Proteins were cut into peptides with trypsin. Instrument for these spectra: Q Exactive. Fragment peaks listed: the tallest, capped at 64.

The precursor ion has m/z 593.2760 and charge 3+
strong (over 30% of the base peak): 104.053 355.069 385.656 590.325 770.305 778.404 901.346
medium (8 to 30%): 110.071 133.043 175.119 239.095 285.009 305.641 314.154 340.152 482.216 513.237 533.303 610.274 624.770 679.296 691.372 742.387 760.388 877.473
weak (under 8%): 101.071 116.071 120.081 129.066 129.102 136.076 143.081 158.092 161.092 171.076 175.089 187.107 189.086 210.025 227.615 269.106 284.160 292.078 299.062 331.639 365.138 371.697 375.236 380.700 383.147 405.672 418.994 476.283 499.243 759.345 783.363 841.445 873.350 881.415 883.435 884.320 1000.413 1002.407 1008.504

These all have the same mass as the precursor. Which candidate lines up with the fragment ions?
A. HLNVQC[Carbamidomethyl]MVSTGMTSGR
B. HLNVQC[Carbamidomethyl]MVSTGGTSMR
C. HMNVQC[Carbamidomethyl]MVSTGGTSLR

C, which is HMNVQC[Carbamidomethyl]MVSTGGTSLR. Matches among the b and y ions: 1 for A, 1 for B and 18 for C.

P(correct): 99%
Annotation: 101.071: immonium Q | 104.053: immonium M | 110.071: immonium H | 133.043: immonium C(cam) | 158.092: y1-NH3 | 161.092: int(ST-CO) | 171.076: int(ST-H2O) | 175.119: y1 | 187.107: int(VS) | 189.086: int(ST) | 269.106: b2 | 292.078: int(C[Carbamidomethyl]M) | 305.641: b5²⁺ | 365.138: b3-H2O | 375.236: y3 | 380.700: y8-H2O²⁺ | 383.147: b3 | 385.656: b6²⁺ | 476.283: y4 | 482.216: b4 | 533.303: y5 | 590.325: y6 | 610.274: b5 | 691.372: y7 | 760.388: y8-H2O | 770.305: b6 | 778.404: y8 | 873.350: a7 | 877.473: y9 | 884.320: b7-NH3 | 901.346: b7 | 1000.413: b8 | 1008.504: y10